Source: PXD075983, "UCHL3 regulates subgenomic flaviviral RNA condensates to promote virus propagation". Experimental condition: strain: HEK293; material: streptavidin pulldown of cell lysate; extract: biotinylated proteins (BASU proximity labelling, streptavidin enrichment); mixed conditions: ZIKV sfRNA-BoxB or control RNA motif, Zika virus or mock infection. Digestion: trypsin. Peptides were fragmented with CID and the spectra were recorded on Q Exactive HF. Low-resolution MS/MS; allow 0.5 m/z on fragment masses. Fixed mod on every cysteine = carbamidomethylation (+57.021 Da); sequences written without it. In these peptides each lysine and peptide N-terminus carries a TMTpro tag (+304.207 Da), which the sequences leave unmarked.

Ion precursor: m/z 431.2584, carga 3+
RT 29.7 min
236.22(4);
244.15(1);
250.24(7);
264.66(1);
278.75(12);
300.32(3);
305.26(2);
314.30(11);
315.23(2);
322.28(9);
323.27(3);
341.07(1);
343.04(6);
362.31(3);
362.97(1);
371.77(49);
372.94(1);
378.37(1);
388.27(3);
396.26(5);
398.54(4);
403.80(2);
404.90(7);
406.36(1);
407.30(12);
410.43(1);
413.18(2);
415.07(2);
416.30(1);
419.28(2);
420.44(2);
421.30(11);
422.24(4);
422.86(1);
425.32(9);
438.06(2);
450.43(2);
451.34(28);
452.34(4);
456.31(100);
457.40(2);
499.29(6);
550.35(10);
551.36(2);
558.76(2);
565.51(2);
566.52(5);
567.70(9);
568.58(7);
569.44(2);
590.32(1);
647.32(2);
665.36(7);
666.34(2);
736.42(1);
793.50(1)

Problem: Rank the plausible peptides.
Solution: GHGADVK
Conf.: secure

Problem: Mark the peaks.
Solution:
- b2++, 250.24
- b3++, 278.75
- b4++, 314.30
- b1, 362.31
- b5++, 371.77
- b6++, 421.30
- precursor-H2O+++, 425.32
- y1, 451.34
- y1 isotope, 452.34
- b2, 499.29
- y2, 550.35
- y2 isotope, 551.36
- y3, 665.36
- y3 isotope, 666.34